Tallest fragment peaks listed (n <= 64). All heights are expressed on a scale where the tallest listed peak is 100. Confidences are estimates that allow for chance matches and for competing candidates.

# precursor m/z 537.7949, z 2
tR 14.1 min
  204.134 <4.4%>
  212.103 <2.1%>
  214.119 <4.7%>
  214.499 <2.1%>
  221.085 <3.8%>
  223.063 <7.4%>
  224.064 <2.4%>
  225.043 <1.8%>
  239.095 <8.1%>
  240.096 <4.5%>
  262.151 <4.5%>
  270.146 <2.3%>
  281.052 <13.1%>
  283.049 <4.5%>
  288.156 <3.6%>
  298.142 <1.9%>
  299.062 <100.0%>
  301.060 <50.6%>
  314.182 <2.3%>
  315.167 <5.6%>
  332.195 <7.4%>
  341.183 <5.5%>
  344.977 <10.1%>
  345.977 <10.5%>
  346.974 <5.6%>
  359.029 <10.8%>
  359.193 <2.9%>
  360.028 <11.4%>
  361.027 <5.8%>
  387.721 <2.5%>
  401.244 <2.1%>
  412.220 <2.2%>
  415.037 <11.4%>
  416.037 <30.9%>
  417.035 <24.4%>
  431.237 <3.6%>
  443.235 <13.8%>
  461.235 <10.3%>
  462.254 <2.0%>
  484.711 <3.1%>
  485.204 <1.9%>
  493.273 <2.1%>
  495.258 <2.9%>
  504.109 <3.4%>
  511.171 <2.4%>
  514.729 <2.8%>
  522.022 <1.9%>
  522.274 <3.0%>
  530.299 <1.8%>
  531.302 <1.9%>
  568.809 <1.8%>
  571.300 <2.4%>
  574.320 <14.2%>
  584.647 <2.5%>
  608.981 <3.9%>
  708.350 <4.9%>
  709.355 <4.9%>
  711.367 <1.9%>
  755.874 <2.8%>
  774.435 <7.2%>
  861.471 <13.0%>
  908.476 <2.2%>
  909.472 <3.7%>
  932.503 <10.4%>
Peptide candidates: {"AAASK(lac)LEQGK": "75%"}
Observed mass: 1073.575 Da
Ions assigned:
mz,ion
204.134,y2
214.119,b3
314.182,y3-H2O
315.167,y3-NH3
332.195,y3
387.721,y6++
431.237,y7++
461.235,y4
493.273,y9-H2O++
574.320,y5
774.435,y6
861.471,y7
932.503,y8

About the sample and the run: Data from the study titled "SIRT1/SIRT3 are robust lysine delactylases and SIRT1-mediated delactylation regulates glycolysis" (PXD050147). Species: Homo sapiens. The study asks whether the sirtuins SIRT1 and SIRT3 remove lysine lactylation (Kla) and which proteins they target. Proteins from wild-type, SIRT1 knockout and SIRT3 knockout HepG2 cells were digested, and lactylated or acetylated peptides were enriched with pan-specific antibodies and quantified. The sample: strain: HepG2; material: cells; health: hepatoblastoma; genotype: SIRT1 knockout; extract: lysine lactylation peptide enrichment (pan anti-Kla). Enzymatic digestion was performed using trypsin. Recorded with HCD fragmentation (instrument: Q Exactive HF).